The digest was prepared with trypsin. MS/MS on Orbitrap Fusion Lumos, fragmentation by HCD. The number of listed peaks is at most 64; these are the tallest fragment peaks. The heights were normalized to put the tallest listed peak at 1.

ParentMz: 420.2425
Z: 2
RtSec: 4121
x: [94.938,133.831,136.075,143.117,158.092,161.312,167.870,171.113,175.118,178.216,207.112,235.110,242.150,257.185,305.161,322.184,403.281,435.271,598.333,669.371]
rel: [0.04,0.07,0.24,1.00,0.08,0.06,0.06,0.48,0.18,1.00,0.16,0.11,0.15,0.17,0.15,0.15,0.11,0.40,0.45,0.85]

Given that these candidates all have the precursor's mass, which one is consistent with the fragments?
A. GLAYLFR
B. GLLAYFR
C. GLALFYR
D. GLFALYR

The answer is A.

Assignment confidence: high
Peak annotations:
143.12,a2
669.37,y5
171.11,b2
598.33,y4
435.27,y3
136.08,immonium Y
175.12,y1
207.11,internal AY-CO
305.16,y2-NH3
242.15,b3
322.18,y2
235.11,internal AY
158.09,y1-NH3